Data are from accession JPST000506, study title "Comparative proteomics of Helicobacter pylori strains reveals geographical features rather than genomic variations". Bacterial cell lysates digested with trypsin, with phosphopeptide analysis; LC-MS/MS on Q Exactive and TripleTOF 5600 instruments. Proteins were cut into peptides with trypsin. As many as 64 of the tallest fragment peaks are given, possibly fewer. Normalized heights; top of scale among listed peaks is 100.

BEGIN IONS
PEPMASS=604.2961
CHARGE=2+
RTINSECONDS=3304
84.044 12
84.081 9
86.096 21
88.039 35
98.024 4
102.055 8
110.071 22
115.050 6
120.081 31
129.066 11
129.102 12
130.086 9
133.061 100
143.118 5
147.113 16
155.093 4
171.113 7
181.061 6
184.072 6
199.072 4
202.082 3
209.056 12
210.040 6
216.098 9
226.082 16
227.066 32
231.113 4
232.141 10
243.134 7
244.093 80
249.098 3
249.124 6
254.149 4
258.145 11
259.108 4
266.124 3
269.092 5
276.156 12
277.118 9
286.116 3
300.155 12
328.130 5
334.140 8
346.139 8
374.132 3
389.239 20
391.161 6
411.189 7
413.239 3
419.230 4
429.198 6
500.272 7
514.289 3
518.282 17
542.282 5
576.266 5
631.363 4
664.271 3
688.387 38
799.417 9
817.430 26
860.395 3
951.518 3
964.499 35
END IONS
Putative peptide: DQFEGIELEK (0.99)
Modifications: none
Molecular formula: C53H82N12O20
Calculated monoisotopic mass: 1206.5768 Da
Share of listed intensity explained: 68%
Observed mass: 1206.578 Da
Residues the ladder does not order: D1-Q2
Annotated peaks: 147.113 is y1+ | 276.156 is y2+ | 389.239 is y3+ | 518.282 is y4+ | 631.363 is y5+ | 688.387 is y6+ | 817.430 is y7+ | 964.499 is y8+ | 244.093 is b2+ | 391.161 is b3+ | 129.102 is y1-H2O+ | 130.086 is y1-NH3+ | 258.145 is y2-H2O+ | 500.272 is y4-H2O+ | 799.417 is y7-H2O+ | 226.082 is b2-H2O+ | 227.066 is b2-NH3+ | 374.132 is b3-NH3+ | 88.039 is a1+ | 216.098 is a2+ | 143.118 is int GI-CO | 171.113 is int GI | 243.134 is int IE | 249.124 is int FE-CO | 259.108 is int FE-H2O | 277.118 is int FE | 300.155 is int EGI | 334.140 is int FEG | 413.239 is int GIEL | 429.198 is int EGIE | 84.044 is imm E-H2O | 84.081 is imm K-NH3 | 86.096 is imm L/I | 102.055 is imm E | 120.081 is imm F